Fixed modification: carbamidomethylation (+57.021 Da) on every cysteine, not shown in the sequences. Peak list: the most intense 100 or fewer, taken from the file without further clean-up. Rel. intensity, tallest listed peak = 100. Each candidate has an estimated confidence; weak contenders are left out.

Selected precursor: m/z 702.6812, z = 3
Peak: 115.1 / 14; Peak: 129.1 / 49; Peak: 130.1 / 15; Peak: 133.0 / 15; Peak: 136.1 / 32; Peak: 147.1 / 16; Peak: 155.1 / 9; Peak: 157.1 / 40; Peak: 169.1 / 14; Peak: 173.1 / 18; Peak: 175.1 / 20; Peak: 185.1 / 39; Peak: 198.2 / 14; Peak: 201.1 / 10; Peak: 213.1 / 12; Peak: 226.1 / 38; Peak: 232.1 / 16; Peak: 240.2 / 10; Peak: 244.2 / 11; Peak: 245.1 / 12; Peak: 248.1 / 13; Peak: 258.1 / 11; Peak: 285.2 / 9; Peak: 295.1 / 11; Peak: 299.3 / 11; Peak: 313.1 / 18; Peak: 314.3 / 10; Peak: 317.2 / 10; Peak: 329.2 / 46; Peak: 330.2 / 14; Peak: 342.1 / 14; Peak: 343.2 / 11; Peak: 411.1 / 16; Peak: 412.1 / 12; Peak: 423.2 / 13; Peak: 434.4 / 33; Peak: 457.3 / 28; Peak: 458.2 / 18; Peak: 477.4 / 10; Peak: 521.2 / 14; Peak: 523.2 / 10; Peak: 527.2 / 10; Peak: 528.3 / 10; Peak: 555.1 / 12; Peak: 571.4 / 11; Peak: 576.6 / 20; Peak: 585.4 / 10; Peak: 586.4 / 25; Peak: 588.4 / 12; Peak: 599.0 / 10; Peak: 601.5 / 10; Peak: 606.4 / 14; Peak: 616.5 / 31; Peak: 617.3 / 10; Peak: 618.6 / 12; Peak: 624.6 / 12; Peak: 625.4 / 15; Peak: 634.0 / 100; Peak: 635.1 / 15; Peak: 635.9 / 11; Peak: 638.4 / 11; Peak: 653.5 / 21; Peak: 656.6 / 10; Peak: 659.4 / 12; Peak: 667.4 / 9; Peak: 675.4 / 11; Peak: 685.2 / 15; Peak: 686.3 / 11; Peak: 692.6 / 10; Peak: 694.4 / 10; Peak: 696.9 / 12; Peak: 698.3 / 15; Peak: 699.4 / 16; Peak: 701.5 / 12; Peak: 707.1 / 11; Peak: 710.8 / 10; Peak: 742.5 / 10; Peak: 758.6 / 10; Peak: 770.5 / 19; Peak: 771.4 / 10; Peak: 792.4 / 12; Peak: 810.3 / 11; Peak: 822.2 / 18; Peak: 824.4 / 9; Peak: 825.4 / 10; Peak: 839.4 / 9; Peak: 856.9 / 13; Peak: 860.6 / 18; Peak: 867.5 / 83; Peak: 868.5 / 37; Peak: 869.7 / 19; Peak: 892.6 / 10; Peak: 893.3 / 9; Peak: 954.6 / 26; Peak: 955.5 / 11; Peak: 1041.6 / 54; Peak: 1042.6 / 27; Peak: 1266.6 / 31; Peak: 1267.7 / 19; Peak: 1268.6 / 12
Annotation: y1+ (175.1), y2+ (232.1), y3+ (329.2), y4+ (457.3), y5+ (586.4), y6+ (699.4), y7+ (770.5), y8+ (867.5), y8++ (434.4), y9+ (954.6), y10+ (1041.6), y10++ (521.2), y11++ (585.4), y12+ (1266.6), y12++ (634.0), y15++ (839.4), b2+ (185.1), b16++ (825.4), a2+ or y1-H2O+ (157.1), precursor-H2O+++ (696.9), imm(Y) (136.1), y7+ iso1 (771.4), y8+ iso1 (868.5), y9+ iso1 (955.5), y10+ iso1 (1042.6), y12+ iso1 (1267.7)
Sequence: LATGSCSYPQSSPALEKPGR
How sure: very high, 99%
Molecular formula: C89H144N26O31S; Calculated monoisotopic mass: 2105.0212 Da; Mass error: +0.3 ppm; Intensity explained: 43%; Residues whose order the peaks leave open: L1-A2, T3-S5, C6-Y8

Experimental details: Organism: Mus musculus. The study asks how the C-terminal domain of the transcriptional coactivator PGC-1α binds RNA and assembles protein complexes in muscle cells. Recombinant His-tagged PGC-1α CTD was used to pull down interacting proteins from C2C12 myotube nuclear extracts, with or without RNase treatment, against no-bait controls; TMT proteomics was also performed. Proteins were cut into peptides with trypsin. Low-resolution MS/MS; allow 0.5 m/z on fragment masses.